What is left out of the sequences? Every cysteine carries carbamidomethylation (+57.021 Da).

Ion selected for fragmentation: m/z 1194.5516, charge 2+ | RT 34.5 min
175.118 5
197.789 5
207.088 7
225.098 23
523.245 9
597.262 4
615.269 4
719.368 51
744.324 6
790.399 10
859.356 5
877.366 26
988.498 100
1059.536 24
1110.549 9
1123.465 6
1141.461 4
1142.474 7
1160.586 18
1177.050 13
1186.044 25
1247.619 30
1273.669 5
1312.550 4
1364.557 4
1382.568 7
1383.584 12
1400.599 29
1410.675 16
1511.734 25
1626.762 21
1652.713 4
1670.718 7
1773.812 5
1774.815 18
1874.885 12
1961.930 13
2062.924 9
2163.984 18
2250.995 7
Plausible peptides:
#1 HSTTSTFDTYSTAPTAPVSSSSR, probability 99%
Theoretical neutral mass: 2387.0877 Da; Precursor mass error: +0.4 ppm; Backbone bonds with an ion: 17 of 22; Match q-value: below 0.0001; Measured neutral mass: 2387.089 Da; Stretches of unproven order: P14-T15, P17-V18
Fragment assignments: [(175.118, "y1"), (207.088, "b2-H2O"), (225.098, "b2"), (523.245, "y5"), (597.262, "b6-H2O"), (615.269, "b6"), (719.368, "y7"), (744.324, "b7-H2O"), (790.399, "y8"), (859.356, "b8-H2O"), (877.366, "b8"), (988.498, "y10"), (1059.536, "y11"), (1123.465, "b10-H2O"), (1141.461, "b10"), (1160.586, "y12"), (1186.044, "prec-NH3 2+"), (1247.619, "y13"), (1382.568, "b13-H2O"), (1400.599, "b13"), (1410.675, "y14"), (1511.734, "y15"), (1626.762, "y16"), (1773.812, "y17"), (1874.885, "y18"), (1961.930, "y19"), (2062.924, "y20"), (2163.984, "y21"), (2250.995, "y22")]

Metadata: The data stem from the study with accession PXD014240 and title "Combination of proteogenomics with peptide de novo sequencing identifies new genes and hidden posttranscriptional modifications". The sample under study is from Sordaria macrospora. Sample details: strain: R19027 (wild type); genotype: wild type; genome: PRJNA391581; material: mycelium; time: 7 days; medium: BMM liquid medium; method: trypsin digestion, pH 8. Enzymatic digestion was performed using trypsin.